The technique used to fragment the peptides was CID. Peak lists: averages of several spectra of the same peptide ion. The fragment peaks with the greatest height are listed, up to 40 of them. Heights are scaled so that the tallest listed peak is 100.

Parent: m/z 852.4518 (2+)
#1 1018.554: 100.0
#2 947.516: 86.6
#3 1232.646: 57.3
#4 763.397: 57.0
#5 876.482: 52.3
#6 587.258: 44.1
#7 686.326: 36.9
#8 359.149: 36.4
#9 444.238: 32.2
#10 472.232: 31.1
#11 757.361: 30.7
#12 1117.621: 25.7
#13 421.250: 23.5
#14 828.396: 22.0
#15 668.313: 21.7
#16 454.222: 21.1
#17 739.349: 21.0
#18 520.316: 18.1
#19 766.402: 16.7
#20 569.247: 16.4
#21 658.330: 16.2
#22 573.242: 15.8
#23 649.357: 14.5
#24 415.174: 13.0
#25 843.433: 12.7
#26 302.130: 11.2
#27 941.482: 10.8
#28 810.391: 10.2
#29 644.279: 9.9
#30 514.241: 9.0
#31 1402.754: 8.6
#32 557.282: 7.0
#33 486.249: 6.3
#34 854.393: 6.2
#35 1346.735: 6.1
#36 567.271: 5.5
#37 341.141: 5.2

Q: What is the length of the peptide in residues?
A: Length: 16 residues.

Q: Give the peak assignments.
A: y3 +FVR = 421.25, y4 +V = 520.32, y5 +E = 649.36, y6 +N = 763.40, y7 +L = 876.48, y8 +A = 947.52, y9 +A = 1018.55, y10 +V = 1117.62, y11 +D = 1232.65, y13 +GI = 1402.75, y14++ +E = 766.40, b3 +TAE = 302.13, b4 +G = 359.15, b5 +I = 472.23, b6 +D = 587.26, b7 +V = 686.33, b8 +A = 757.36, b9 +A = 828.40, b10 +L = 941.48, b4-H2O = 341.14, b5-H2O = 454.22, b6-H2O = 569.25, b7-H2O = 668.31, b8-H2O = 739.35, b9-H2O = 810.39, a5 = 444.24, a7 = 658.33, precursor-H2O++ = 843.43, int EGID = 415.17

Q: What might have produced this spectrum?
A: TAEGIDVAALNEVFVR (0.99)

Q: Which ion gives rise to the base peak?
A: The peak at m/z 1018.554 is assigned to y9, which represents the last 9 residues (AALNEVFVR), charge 1+.

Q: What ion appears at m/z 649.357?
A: The peak at m/z 649.357 belongs to y5, i.e. the last 5 residues (EVFVR), charge 1+.

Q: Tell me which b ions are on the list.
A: b3, b4, b5, b6, b7, b8, b9 and b10.